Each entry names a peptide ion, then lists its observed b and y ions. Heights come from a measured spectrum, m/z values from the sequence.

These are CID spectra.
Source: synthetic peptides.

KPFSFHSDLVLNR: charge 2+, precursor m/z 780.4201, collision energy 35
(1431.738, 73) "y12"
(1385.721, 97) "b12"
(1334.685, 187) "y11"
(1271.678, 38) "b11"
(1187.617, 440) "y10"
(1158.594, 124) "b10"
(1100.585, 201) "y9"
(1059.526, 28) "b9"
(953.516, 476) "y8"
(946.442, 354) "b8"
(831.415, 46) "b7"
(816.457, 252) "y7"
(744.383, 280) "b6"
(729.425, 84) "y6"
(716.373, 999) "y12^2+"
(667.846, 268) "y11^2+"
(614.398, 607) "y5"
(607.324, 122) "b5"
(594.312, 37) "y10^2+"
(530.267, 47) "b9^2+"
(501.314, 94) "y4"
(477.262, 44) "y8^2+"
(460.255, 68) "b4"
(416.211, 38) "b7^2+"
(408.732, 6) "y7^2+"
(402.246, 65) "y3"
(373.223, 45) "b3"
(289.162, 34) "y2"
(226.155, 35) "b2"

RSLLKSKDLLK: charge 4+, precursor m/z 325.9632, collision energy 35
(944.614, 1) "y8"
(703.435, 18) "y6"
(685.436, 27) "b6"
(616.403, 8) "y5"
(598.404, 29) "b5"
(577.866, 12) "b10^2+"
(529.353, 20) "y9^2+"
(521.324, 107) "b9^2+"
(488.308, 72) "y4"
(472.811, 151) "y8^2+"
(470.309, 194) "b4"
(464.782, 105) "b8^2+"
(416.269, 540) "y7^2+"
(407.269, 448) "b7^2+"
(385.580, 210) "b10^3+"
(382.248, 24) "y10^3+"
(373.281, 282) "y3"
(357.224, 493) "b3"
(353.238, 58) "y9^3+"
(352.221, 219) "y6^2+"
(347.885, 86) "b9^3+"
(343.221, 63) "b6^2+"
(315.543, 158) "y8^3+"
(310.191, 999) "b8^3+"
(308.705, 149) "y5^2+"
(277.848, 88) "y7^3+"
(260.197, 259) "y2"
(244.658, 72) "y4^2+"
(244.140, 92) "b2"
(235.658, 64) "b4^2+"
(235.150, 64) "y6^3+"
(229.150, 84) "b6^3+"
(206.139, 15) "y5^3+"
(200.139, 36) "b5^3+"
(187.144, 57) "y3^2+"
(179.116, 17) "b3^2+"
(147.113, 215) "y1"

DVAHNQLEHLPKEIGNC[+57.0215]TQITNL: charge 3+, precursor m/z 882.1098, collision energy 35
(1737.895, 1) "y15"
(1600.836, 3) "y14"
(1511.760, 2) "b13"
(1487.752, 33) "y13"
(1390.699, 11) "y12"
(1382.718, 5) "b12"
(1262.604, 16) "y11"
(1257.114, 20) "b22^2+"
(1254.623, 5) "b11"
(1215.613, 32) "y21^2+"
(1200.092, 415) "b21^2+"
(1180.095, 8) "y20^2+"
(1157.570, 104) "b10"
(1149.568, 999) "b20^2+"
(1133.562, 31) "y10"
(1111.565, 110) "y19^2+"
(1093.026, 566) "b19^2+"
(1054.544, 20) "y18^2+"
(1044.486, 57) "b9"
(1028.997, 93) "b18^2+"
(1020.478, 102) "y9"
(990.515, 16) "y17^2+"
(978.473, 109) "b17^2+"
(963.456, 38) "y8"
(933.973, 13) "y16^2+"
(907.427, 54) "b8"
(898.458, 78) "b16^2+"
(869.451, 24) "y15^2+"
(849.413, 36) "y7"
(841.436, 114) "b15^2+"
(812.926, 219) "b14^2+"
(800.922, 383) "y14^2+"
(778.384, 33) "b7"
(756.384, 127) "b13^2+"
(744.380, 94) "y13^2+"
(691.862, 37) "b12^2+"
(689.383, 24) "y6"
(665.300, 31) "b6"
(627.815, 11) "b11^2+"
(588.335, 25) "y5"
(579.289, 120) "b10^2+"
(537.242, 19) "b5"
(522.747, 82) "b9^2+"
(460.277, 33) "y4"
(454.217, 5) "b8^2+"
(423.199, 21) "b4"
(347.193, 50) "y3"
(333.154, 1) "b6^2+"
(286.140, 2) "b3"
(269.124, 2) "b5^2+"

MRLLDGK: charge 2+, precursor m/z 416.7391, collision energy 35
(701.430, 2) "y6"
(686.365, 45) "b6"
(629.344, 999) "b5"
(545.329, 16) "y5"
(514.317, 36) "b4"
(432.245, 3) "y4"
(401.233, 6) "b3"
(351.219, 4) "y6^2+"
(343.686, 1) "b6^2+"
(319.161, 12) "y3"
(315.176, 1) "b5^2+"
(288.149, 17) "b2"
(273.168, 1) "y5^2+"
(216.626, 1) "y4^2+"
(204.134, 500) "y2"
(147.113, 13) "y1"

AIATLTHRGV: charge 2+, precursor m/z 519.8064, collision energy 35
(967.568, 1) "y9"
(921.526, 2) "b9"
(864.505, 4) "b8"
(854.484, 376) "y8"
(783.447, 279) "y7"
(708.404, 47) "b7"
(682.399, 355) "y6"
(571.345, 38) "b6"
(569.315, 747) "y5"
(484.288, 116) "y9^2+"
(470.297, 261) "b5"
(468.268, 285) "y4"
(461.267, 149) "b9^2+"
(432.756, 275) "b8^2+"
(427.746, 999) "y8^2+"
(392.227, 298) "y7^2+"
(357.213, 114) "b4"
(341.703, 66) "y6^2+"
(331.209, 134) "y3"
(285.161, 25) "y5^2+"
(256.166, 63) "b3"
(185.128, 112) "b2"
(175.108, 3) "y2"